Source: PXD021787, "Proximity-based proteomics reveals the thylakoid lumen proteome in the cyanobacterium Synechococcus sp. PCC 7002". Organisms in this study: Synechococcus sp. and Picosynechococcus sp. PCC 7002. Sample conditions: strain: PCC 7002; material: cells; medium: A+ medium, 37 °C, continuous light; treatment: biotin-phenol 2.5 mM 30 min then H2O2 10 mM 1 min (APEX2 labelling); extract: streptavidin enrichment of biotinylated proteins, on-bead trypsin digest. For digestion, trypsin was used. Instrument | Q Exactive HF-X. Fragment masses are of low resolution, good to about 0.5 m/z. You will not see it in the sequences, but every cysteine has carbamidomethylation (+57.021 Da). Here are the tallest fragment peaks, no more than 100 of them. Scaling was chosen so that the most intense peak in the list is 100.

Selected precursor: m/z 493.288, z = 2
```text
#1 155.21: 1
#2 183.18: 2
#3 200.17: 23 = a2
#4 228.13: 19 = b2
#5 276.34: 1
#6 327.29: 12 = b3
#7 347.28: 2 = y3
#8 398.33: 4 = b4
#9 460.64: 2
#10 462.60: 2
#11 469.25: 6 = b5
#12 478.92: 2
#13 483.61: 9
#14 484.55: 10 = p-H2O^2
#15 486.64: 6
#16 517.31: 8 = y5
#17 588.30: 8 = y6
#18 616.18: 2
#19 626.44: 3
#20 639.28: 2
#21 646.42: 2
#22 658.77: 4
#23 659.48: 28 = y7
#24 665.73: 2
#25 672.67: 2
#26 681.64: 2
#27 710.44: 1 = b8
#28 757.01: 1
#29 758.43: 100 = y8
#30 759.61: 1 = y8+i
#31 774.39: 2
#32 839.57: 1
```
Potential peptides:
1) NIVAAGLAEK, 0.99
Molecular formula: C43H76N12O14
Calculated mass: 984.5604 Da
Share of listed intensity explained: 82%
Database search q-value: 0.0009